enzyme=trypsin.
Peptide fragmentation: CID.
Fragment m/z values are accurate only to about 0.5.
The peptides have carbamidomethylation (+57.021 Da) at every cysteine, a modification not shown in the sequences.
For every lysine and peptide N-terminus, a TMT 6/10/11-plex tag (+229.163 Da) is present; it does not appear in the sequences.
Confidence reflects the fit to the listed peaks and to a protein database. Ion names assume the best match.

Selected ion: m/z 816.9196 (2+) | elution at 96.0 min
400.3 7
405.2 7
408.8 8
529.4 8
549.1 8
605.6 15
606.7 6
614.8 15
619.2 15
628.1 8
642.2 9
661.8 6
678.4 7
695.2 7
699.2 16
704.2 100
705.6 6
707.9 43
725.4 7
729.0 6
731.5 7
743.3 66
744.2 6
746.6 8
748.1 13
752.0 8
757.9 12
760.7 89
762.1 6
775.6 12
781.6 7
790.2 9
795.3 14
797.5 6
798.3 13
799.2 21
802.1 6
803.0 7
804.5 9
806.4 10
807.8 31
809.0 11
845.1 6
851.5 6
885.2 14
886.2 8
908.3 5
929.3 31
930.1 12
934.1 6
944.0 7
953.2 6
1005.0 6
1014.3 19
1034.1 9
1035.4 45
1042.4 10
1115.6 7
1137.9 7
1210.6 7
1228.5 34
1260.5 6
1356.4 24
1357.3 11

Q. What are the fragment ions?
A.
m/z 619.2: y5
m/z 748.1: y6
m/z 934.1: y7
m/z 628.1: b4
m/z 699.2: b5
m/z 885.2: b6
m/z 1014.3: b7
m/z 1228.5: b9
m/z 1356.4: b10
m/z 1210.6: b9-H2O
m/z 807.8: precursor-H2O²⁺
m/z 886.2: b6 M+1
m/z 1357.3: b10 M+1

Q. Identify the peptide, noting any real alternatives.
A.
- AVEVAWETLQEE (prob. 99%)

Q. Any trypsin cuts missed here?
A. No missed sites.